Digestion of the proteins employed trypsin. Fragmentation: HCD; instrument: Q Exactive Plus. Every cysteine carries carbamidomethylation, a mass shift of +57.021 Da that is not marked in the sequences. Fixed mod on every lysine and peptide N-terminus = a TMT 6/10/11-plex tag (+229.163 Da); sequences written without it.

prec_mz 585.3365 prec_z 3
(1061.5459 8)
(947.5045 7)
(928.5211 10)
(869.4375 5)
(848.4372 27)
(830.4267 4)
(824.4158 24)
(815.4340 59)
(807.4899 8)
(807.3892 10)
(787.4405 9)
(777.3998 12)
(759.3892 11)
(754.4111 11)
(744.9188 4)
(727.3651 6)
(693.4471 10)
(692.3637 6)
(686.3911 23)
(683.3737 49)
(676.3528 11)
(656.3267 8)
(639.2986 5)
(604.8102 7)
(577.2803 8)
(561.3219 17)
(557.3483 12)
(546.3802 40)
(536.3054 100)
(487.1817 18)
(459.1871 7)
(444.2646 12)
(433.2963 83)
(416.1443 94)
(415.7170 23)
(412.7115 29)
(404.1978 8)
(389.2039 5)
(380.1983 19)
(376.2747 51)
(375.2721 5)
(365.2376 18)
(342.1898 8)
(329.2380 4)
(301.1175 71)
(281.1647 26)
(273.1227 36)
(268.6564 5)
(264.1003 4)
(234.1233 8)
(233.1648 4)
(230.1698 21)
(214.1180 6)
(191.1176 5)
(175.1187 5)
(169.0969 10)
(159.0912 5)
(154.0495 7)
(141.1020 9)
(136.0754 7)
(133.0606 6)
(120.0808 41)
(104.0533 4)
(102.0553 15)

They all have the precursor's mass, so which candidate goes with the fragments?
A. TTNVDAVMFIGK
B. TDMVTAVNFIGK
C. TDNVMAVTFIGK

Result: B, TDMVTAVNFIGK.

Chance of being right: 0.99
Ions assigned: immonium M at 104.0533, immonium F at 120.0808, cleaved tag at 230.1698, y1 at 376.2747, y2 at 433.2963, y3 at 546.3802, b3 at 577.2803, b4 at 676.3528, y4 at 693.4471, b5-H2O at 759.3892, b5 at 777.3998, y5 at 807.4899, b6-H2O at 830.4267, b6 at 848.4372, b7 at 947.5045, b8 at 1061.5459